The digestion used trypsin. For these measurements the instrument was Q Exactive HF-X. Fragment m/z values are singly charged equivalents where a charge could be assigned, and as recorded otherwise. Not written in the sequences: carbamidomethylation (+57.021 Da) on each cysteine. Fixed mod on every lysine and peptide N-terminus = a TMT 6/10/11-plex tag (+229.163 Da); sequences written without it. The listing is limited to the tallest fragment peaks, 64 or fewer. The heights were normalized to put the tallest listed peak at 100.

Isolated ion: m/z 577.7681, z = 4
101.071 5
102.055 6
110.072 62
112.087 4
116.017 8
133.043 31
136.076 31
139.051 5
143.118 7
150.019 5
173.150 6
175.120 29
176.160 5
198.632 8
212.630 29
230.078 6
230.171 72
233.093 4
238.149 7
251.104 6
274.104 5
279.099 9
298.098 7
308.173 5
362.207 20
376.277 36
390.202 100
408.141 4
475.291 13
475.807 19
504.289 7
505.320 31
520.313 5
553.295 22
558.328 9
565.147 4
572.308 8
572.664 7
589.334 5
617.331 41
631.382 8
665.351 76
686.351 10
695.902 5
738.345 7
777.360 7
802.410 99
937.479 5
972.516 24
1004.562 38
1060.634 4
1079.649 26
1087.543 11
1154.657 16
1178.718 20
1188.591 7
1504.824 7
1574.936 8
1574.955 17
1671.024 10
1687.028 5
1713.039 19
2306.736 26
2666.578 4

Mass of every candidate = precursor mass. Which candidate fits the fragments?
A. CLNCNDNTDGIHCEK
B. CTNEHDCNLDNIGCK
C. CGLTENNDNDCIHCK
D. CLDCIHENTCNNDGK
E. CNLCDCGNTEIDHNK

Select A (CLNCNDNTDGIHCEK).

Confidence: high
Fragment ions:
390.202 → b1
802.410 → y4
665.351 → y3
230.171 → intact tag
110.072 → immonium H
617.331 → b3
376.277 → y1
505.320 → y2
133.043 → immonium C(cam)
972.516 → y6
362.207 → a1
475.291 → a2
1087.543 → y7
1188.591 → y8
777.360 → b4
298.098 → internal HC
230.078 → internal ND
102.055 → immonium E
589.334 → a3
274.104 → internal TDG
308.173 → internal GIH